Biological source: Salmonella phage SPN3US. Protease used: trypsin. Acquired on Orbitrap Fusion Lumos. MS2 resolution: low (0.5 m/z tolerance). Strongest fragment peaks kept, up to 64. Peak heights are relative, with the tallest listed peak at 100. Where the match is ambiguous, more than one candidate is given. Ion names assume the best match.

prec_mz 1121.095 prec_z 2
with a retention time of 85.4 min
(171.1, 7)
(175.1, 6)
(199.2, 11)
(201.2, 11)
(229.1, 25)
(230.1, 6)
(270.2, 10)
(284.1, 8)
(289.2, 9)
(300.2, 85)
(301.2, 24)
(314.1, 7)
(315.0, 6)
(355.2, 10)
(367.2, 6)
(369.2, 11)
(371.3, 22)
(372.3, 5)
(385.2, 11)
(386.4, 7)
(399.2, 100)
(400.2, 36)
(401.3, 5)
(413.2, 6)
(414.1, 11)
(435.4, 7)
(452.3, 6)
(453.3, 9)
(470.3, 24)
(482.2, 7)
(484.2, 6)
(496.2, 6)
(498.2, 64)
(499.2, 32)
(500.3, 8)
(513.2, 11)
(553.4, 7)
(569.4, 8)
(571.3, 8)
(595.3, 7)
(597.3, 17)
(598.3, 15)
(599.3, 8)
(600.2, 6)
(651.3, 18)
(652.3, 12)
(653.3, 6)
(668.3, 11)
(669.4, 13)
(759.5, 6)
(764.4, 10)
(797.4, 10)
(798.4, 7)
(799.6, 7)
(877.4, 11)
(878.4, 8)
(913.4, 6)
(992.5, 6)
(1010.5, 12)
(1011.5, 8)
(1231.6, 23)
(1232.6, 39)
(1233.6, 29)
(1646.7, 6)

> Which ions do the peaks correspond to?
435.4 -> y3 +C[Carbamidomethyl]KK, 651.3 -> y5 +SE, 764.4 -> y6 +L, 877.4 -> y7 +I, 1231.6 -> y11, 229.1 -> b2 +DI, 300.2 -> b3 +A, 399.2 -> b4 +V, 498.2 -> b5 +V, 597.3 -> b6 +V, 668.3 -> b7 +A, 797.4 -> b8 +E, 1010.5 -> b10 +NV, 1232.6 -> b13-NH3, 201.2 -> a2, 470.3 -> a5, 569.4 -> a6, 400.2 -> b4 iso1, 1011.5 -> b10 iso1, 1233.6 -> b13-NH3 iso1

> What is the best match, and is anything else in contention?
DIAVVVAENVPAADILSEC[Carbamidomethyl]KK
Match probability: 99%

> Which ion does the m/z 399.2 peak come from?
For m/z 399.2, the assignment is b4: the first 4 residues (DIAV), charge 1+.

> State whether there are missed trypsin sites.
Number missed: 1, directly after K20.